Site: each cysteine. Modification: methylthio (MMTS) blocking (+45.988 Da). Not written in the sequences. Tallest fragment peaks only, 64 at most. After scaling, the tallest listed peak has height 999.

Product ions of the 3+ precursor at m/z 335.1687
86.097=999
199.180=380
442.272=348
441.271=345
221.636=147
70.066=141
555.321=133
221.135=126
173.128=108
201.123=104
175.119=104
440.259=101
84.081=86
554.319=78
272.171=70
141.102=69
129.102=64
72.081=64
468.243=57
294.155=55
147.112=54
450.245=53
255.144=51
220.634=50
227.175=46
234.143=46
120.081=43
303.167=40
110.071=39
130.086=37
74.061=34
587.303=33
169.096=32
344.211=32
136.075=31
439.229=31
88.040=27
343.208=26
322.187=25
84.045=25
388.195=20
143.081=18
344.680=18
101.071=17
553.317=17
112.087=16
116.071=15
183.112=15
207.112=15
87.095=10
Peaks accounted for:
T immonium 74.061
Q-NH3 immonium 84.045
L/I immonium 86.097
a1 88.040
Q immonium 101.071
H immonium 110.071
R-NH3 immonium 112.087
F immonium 120.081
y1 175.119
a2 201.123
y4^2 294.155
y2 322.187
y5^2 344.680
y6^2 388.195
internal-LSTH 439.229
y3 450.245
y4 587.303
ID: DLSTHQFR [0.99]
Modifications: none; Molecular formula: C43H66N14O14; Calculated monoisotopic mass: 1002.4883 Da; Precursor error: -4.0 ppm; Protein match: Nucleoporin NUP159 (NUP159, P40477); Residues: 1333-1340; Measured neutral mass: 1002.484 Da; Order not shown by the fragments: D1-L2

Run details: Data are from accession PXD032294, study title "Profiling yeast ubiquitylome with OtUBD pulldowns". The sample originates from Saccharomyces cerevisiae. Sample conditions: material: whole cell lysate, affinity pulldown eluate; medium: YPD; time: mid-exponential phase. Peptides were generated by digestion with trypsin. Acquisition instrument: Q Exactive.